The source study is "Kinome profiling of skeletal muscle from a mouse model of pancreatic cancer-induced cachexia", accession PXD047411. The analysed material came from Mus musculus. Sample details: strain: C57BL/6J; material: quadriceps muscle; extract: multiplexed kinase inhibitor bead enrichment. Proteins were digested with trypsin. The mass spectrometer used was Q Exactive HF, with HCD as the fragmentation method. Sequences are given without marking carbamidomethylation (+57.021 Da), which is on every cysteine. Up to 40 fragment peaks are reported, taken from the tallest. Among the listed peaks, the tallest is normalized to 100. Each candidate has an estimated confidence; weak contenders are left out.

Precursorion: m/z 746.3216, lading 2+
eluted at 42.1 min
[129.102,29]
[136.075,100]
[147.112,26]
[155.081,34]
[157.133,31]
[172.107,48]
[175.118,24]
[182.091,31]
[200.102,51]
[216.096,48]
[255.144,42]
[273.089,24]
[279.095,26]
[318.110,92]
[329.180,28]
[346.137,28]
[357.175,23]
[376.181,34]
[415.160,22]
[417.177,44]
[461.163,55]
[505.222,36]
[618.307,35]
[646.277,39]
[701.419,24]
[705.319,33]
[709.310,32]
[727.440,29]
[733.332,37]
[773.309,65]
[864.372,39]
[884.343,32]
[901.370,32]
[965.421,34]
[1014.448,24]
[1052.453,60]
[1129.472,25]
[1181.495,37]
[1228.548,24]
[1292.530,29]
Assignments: 129.102 -> y1-H2O+; 136.075 -> Imm-Y; 147.112 -> y1+; 172.107 -> a2+; 182.091 -> b2-H2O+; 200.102 -> b2+; 329.180 -> int. LQS; 346.137 -> b3-NH3+; 357.175 -> int. DLQ; 461.163 -> b4-NH3+; 709.310 -> y6-CH4SO+; 773.309 -> y6+; 884.343 -> y7-NH3+; 901.370 -> y7+; 1014.448 -> y8+; 1129.472 -> y9+; 1228.548 -> y10-CH4SO+; 1292.530 -> y10+
Possible identities:
* QAYDLQSDNM[Oxidation]YK (firm)
PTMs: oxidation on M10
Chemical formula: C63H94N16O24S
Calculated mass: 1490.6348 Da
Precursor mass error: -4.1 ppm
From protein: Nebulin (Neb, A0A571BF58)
Protein positions: 2883-2894
Species: Mus musculus
Order taken from the database: Q1-A2, S7-Y11